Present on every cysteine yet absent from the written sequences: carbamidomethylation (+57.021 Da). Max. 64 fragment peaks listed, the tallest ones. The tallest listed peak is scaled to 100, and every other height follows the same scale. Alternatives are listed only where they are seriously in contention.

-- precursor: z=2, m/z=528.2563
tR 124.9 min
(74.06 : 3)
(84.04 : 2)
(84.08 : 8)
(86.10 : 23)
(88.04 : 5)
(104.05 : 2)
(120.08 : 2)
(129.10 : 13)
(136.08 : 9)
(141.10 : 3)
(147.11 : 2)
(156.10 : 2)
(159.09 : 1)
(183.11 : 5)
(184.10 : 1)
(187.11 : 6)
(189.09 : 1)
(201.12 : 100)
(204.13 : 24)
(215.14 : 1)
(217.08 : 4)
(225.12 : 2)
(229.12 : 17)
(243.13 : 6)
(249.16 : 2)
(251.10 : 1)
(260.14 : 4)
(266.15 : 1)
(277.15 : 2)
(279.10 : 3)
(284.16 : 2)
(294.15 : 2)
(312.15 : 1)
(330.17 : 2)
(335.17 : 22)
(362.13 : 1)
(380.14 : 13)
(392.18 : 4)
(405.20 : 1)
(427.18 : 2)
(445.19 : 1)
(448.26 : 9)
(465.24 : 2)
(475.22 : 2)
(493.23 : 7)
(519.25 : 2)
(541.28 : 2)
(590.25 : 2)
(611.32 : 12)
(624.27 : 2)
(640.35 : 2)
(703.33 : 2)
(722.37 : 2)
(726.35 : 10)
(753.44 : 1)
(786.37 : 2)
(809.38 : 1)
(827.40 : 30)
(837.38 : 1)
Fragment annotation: {"y1": 147.11, "y6": 827.40, "b2": 229.12, "y1-H2O": 129.10, "y6-H2O": 809.38, "y6-H2O++": 405.20, "a1": 88.04, "a2": 201.12, "a3": 330.17, "p-H2O++": 519.25, "internal LE-CO": 215.14, "internal LE-H2O": 225.12, "internal LE": 243.13, "internal LY-CO": 249.16, "internal LY": 277.15, "immonium E-H2O": 84.04, "immonium K-NH3": 84.08, "immonium L/I": 86.10, "immonium M": 104.05, "immonium Y": 136.08}
Candidate: DLEQM(ox)LYK
Match confidence: possible, 60%
Observed mass: 1054.498 Da

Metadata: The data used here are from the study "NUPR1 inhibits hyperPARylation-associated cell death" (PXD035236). The sample is from Homo sapiens. Conditions of this sample: strain: MiaPaCa-2; material: cell lysate immunoprecipitate; genotype: Flag-NUPR1 overexpression; treatment: control (complete DMEM); time: 24 h; extract: anti-Flag immunoprecipitation. Proteolysis was carried out with trypsin. Fragmentation was carried out by HCD, with Q Exactive Plus as the instrument.